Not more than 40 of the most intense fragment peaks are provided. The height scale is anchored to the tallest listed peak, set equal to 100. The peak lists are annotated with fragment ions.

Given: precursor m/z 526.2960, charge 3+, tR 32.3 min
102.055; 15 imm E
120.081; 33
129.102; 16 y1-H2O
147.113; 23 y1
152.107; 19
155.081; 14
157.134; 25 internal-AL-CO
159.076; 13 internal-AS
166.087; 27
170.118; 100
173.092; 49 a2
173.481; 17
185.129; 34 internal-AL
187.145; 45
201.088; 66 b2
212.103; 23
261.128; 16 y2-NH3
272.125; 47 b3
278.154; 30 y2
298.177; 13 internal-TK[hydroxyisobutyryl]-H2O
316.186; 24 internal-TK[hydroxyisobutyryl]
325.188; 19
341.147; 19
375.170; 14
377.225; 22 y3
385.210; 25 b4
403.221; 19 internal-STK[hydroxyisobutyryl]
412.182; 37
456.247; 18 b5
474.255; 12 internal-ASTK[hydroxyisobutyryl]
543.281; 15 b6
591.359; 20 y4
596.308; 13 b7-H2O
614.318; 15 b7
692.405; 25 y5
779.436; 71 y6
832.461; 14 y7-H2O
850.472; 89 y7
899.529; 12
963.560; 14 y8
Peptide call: AEALASAIASTK[hydroxyisobutyryl]VMK, probability 90%
Modifications: hydroxyisobutyrylation on K12
Calculated monoisotopic mass: 1575.8542 Da
Precursor mass error: +7.6 ppm
Share of listed intensity explained: 66%
Bonds covered: 13 of 14
Source protein: Armadillo repeat-containing protein 1 (Armc1, Q9D7A8)
Measured neutral mass: 1575.866 Da
Residues the ladder does not order: A1-E2

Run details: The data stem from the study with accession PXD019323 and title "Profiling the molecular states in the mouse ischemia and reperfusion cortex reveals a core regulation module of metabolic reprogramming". Sample species: Mus musculus. Proteins were proteolysed with trypsin. MS/MS on Q Exactive Plus, fragmentation by HCD.